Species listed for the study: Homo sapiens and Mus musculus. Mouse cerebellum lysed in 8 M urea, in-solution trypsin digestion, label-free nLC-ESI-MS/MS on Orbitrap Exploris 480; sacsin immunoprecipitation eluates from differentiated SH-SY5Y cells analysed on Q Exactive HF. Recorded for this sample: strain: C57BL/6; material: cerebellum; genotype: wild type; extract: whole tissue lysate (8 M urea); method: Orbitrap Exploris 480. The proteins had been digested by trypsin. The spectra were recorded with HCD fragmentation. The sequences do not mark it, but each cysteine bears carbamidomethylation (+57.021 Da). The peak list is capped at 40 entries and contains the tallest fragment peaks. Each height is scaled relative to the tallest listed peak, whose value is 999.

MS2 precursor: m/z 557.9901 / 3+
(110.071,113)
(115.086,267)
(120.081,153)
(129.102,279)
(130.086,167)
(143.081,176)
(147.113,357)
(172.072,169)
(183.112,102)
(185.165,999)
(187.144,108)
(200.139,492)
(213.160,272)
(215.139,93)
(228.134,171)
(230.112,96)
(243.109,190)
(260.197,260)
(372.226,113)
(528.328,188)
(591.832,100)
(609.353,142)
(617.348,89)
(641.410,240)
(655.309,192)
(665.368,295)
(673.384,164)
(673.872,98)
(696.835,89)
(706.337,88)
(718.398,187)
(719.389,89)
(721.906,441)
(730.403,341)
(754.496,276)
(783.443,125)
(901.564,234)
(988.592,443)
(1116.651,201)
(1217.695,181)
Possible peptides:
#1 LVNGATQSFIIRPQK, probability 0.99
Error: +1.0 ppm
Intensity explained: 59%
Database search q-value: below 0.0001
From protein: Focal adhesion kinase 1 (Ptk2, P34152)
Residues: 350-364
Precursor neutral mass: 1670.948 Da
Order not fixed by the main ion series: L1-V2, G4-A5, P13-Q14
Fragment assignments:
mz,ion
120.08,imm F
129.10,y1-H2O
130.09,y1-NH3
147.11,y1
172.07,int NG
185.17,a2
213.16,b2
230.11,int TQ
243.11,int NGA
372.23,y3
528.33,y4
609.35,y10++
641.41,y5
673.38,y12++
730.40,y13++
754.50,y6
901.56,y7
988.59,y8
1116.65,y9
1217.70,y10